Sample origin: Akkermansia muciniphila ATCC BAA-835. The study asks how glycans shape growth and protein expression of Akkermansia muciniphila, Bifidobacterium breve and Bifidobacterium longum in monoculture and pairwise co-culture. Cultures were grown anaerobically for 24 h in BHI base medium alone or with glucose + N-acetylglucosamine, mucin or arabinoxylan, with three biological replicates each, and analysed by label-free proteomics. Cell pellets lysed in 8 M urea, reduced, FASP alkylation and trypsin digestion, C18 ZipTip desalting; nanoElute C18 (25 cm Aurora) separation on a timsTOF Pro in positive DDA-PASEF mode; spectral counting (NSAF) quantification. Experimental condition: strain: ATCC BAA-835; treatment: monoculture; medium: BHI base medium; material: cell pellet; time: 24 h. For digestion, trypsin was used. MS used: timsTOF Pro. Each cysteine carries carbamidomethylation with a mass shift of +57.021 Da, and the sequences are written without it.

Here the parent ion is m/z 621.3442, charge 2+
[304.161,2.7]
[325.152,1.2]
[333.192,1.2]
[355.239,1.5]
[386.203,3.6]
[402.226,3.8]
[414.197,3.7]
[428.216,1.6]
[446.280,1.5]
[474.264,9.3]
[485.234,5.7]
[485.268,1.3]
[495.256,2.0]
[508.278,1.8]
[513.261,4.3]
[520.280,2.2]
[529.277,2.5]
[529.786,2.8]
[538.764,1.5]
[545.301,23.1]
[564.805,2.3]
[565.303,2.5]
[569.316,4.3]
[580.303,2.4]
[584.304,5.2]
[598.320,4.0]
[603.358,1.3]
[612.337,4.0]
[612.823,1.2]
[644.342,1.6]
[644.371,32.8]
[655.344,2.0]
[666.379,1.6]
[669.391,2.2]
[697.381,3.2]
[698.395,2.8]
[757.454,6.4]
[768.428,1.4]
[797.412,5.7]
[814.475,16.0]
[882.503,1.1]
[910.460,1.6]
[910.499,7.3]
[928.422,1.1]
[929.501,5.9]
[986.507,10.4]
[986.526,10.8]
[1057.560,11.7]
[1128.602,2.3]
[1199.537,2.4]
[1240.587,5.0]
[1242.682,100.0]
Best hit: LAAGDGLVAAVER
Estimated confidence: 0.99
Mods: none
Molecular formula: C53H92N16O18
Mass error: -3.0 ppm
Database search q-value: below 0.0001
Source protein: hydroxymethylpyrimidine kinase (Amuc_0223, B2UMB7)
Protein positions: 218-230
Protein's organism: Akkermansia muciniphila
Precursor neutral mass: 1240.674 Da
Order taken from the database: A10-V11, E12-R13
Peak assignments: 644.371 is y6, 545.301 is y5, 814.475 is y8, 1057.560 is y11, 986.526 is y10, 474.264 is y4, 757.454 is y7, 929.501 is y9, 485.234 is b6, 598.320 is b7, 612.337 is precursor-H2O++, 386.203 is y3-NH3, 697.381 is b8, 304.161 is y2, 529.277 is y11++, 565.303 is y12++ iso1, 580.303 is b7-H2O, 1128.602 is y12, 564.805 is y12++, 669.391 is a8, 520.280 is y11-H2O++, 428.216 is b5, 768.428 is b9, 612.823 is precursor-NH3++